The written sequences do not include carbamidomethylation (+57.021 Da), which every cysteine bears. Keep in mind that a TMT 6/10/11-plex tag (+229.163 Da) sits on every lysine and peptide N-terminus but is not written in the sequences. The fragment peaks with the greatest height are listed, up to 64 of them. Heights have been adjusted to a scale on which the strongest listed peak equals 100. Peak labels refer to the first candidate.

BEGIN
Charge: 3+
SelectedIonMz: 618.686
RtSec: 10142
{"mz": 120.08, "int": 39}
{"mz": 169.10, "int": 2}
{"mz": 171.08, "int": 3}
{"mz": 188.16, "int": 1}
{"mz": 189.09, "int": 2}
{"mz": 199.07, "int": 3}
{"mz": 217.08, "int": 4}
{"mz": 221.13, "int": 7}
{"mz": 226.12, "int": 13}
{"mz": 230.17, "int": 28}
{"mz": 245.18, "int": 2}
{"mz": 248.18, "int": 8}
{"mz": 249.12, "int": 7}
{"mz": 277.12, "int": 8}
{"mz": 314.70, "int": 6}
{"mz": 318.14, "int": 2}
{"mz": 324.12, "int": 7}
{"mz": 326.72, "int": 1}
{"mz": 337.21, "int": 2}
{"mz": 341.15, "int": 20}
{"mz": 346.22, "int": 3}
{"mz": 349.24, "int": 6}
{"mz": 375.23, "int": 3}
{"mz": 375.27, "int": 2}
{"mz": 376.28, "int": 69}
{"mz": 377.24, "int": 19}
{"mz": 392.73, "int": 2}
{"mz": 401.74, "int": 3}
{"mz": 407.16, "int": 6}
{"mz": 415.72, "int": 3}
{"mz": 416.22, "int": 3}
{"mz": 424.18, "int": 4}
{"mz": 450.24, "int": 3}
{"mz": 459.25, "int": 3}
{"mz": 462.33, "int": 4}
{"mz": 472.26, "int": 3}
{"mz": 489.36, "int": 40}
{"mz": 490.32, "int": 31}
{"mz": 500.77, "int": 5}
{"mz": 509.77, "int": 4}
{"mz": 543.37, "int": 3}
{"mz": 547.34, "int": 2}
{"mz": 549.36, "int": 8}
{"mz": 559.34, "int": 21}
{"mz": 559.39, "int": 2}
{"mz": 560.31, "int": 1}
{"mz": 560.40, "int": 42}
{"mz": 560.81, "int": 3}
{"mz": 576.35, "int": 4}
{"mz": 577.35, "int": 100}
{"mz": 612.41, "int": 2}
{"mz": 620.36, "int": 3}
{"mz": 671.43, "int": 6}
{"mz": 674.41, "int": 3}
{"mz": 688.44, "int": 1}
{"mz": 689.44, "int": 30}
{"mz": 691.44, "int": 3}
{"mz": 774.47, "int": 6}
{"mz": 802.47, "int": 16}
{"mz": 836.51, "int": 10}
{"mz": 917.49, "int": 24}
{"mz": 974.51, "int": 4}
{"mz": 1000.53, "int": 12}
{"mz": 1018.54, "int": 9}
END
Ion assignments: 376.28 -> y1; 489.36 -> y2; 245.18 -> y2(2+); 560.40 -> y3; 689.44 -> y4; 836.51 -> y5; 377.24 -> b1; 490.32 -> b2; 577.35 -> b3; 674.41 -> b4; 802.47 -> b5; 917.49 -> b6; 1018.54 -> b7; 543.37 -> y3-NH3; 671.43 -> y4-H2O; 559.34 -> b3-H2O; 1000.53 -> b7-H2O; 349.24 -> a1; 462.33 -> a2; 549.36 -> a3; 774.47 -> a5; 189.09 -> int DT-CO; 199.07 -> int DT-H2O; 217.08 -> int DT; 221.13 -> int TF-CO; 226.12 -> int PQ; 249.12 -> int TF; 277.12 -> int FE; 341.15 -> int PQD; 120.08 -> immonium F; 230.17 -> whole tag
Proposed peptide: FLSPQDTFEALK (99%)
Modified residues: only the fixed ones; Monoisotopic mass: 1853.0340 Da; Explained intensity: 85%; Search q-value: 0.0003; Protein: RNA-binding protein 12 (RBM12, Q9NTZ6); Position in protein: 350-361; Residues the ladder does not order: none

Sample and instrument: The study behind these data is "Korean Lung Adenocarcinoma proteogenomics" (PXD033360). Sampled organism(s): Homo sapiens. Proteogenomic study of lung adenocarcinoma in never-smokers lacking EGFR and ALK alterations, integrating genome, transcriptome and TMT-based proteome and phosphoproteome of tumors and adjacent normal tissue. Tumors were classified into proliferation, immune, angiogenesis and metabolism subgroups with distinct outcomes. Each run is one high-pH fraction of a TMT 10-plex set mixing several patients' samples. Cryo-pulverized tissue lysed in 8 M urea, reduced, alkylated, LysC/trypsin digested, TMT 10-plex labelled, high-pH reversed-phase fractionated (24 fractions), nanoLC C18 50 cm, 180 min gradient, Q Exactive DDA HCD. Experimental condition: material: lung tissue; clinical group: never-smoker lung adenocarcinoma without EGFR or ALK alteration; extract: tryptic peptides, high-pH reversed-phase fraction, global proteome; fraction: 12. The peptides result from digestion with trypsin. These are HCD spectra acquired on Q Exactive.